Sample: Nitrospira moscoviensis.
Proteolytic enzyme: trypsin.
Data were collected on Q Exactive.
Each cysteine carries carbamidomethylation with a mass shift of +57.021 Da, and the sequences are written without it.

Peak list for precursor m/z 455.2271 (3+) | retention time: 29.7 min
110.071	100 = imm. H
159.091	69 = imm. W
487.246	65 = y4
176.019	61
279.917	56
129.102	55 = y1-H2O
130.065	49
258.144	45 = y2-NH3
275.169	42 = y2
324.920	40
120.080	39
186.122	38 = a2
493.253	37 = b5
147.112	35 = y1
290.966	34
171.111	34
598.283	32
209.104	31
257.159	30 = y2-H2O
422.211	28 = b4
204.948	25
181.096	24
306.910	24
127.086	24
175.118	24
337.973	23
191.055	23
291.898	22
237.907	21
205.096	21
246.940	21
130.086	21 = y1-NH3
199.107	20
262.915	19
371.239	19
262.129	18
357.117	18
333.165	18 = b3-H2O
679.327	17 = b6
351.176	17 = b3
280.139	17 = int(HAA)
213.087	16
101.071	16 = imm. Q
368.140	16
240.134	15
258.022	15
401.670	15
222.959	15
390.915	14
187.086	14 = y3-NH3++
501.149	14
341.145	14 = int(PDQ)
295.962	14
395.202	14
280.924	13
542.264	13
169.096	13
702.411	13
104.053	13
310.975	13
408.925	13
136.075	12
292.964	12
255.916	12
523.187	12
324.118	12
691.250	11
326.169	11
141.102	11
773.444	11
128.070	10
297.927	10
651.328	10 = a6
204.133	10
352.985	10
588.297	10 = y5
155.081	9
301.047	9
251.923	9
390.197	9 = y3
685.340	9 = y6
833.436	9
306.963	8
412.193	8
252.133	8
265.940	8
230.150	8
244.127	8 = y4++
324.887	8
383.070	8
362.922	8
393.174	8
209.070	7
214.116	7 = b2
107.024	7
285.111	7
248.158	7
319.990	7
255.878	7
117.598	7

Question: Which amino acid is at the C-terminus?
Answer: It is lysine (K).

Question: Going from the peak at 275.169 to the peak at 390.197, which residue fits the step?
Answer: Measured gap 115.028 versus residue mass 115.027: a match to aspartate (D).

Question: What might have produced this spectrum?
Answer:
- NVHAAWPTPDQK, probability 99%

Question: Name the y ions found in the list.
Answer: y1, y2, y3, y4, y5 and y6.

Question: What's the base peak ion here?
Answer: The peak at m/z 110.071 is assigned to imm. H, which represents the immonium ion of histidine.